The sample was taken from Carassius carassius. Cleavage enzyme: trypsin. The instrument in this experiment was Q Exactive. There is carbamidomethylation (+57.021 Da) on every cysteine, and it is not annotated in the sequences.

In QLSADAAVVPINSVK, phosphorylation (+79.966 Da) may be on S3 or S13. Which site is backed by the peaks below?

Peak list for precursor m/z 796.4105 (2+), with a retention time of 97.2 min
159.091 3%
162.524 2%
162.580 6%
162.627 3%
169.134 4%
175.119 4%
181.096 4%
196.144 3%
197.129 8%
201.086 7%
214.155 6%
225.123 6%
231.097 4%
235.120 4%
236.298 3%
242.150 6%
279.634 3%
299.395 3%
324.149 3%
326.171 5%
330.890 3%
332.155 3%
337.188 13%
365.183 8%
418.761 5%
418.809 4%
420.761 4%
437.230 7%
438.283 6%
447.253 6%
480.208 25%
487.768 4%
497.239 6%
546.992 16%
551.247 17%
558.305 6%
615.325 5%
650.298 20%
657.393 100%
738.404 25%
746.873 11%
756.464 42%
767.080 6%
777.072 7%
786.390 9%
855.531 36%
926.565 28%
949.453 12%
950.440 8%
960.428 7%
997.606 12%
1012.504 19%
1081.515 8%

QLS(+79.97)ADAAVVPINSVK, modified at S3. Evidence: y6 at 657.393, y7 at 756.464 and y8 at 855.531. Fits S3. Does not fit S13.

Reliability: almost certain
Explained peaks: int VP-CO (169.13) | int VP (197.13) | a2 (214.16) | b2-NH3 (225.12) | b2 (242.15) | y4 (447.25) | b5-H3PO4 (497.24) | y6 (657.39) | y7 (756.46) | y8 (855.53) | y9 (926.57) | y10 (997.61)